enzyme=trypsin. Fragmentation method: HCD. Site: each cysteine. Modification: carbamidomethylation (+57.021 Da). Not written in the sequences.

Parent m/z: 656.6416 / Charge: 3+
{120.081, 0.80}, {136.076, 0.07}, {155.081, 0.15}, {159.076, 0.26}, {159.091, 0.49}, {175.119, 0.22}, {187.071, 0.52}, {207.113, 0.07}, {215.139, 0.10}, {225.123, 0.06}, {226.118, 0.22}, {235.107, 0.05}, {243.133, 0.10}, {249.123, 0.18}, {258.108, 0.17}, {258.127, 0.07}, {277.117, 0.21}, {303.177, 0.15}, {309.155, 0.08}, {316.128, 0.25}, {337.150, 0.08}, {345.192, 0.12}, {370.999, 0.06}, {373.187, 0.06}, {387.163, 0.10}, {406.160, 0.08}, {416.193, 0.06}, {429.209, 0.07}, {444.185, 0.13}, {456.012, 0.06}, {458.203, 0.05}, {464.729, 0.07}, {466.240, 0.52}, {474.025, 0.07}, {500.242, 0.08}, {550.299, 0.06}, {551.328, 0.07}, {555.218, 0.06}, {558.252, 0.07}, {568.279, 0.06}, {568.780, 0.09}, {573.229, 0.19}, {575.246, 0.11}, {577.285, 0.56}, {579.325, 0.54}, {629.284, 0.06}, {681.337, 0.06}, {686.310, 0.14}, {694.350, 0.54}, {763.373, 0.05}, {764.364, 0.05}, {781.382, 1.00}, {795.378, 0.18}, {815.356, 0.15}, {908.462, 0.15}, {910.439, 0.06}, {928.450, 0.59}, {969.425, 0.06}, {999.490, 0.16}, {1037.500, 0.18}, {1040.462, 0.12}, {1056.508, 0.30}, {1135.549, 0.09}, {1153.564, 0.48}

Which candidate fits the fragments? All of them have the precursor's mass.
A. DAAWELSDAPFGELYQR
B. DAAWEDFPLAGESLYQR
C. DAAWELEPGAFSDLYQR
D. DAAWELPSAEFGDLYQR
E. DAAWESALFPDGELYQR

Which one? C, DAAWELEPGAFSDLYQR. Matching b and y ions: 9 for A, 8 for B, 21 for C, 10 for D and 8 for E.

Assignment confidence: 99%
Ion assignments:
781.38 y6
120.08 Imm-F
928.45 y7
577.29 y10 2+
579.33 y4
694.35 y5
466.24 y3
187.07 b2
159.09 Imm-W
1153.56 y10
1056.51 y9
159.08 a2
316.13 int WE
226.12 int PGA
175.12 y1
573.23 b5
258.11 b3
999.49 y8
155.08 int PG
303.18 y2
815.36 b7
686.31 b6
444.19 b4
1040.46 b10
575.25 int PGAFSD
215.14 int EL-CO
243.13 int EL
387.16 int AWE
568.78 y10-H2O 2+ 13C
1135.55 y10-H2O
500.24 y8 2+
429.21 int WEL
207.11 int FS-CO
558.25 int WELE
136.08 Imm-Y
464.73 y7 2+
568.28 y10-H2O 2+
373.19 int PGAF
416.19 a4
969.43 b9
910.44 y7-H2O
225.12 int EL-H2O
555.22 b5-H2O
235.11 int FS
458.20 int AAWE
763.37 y6-H2O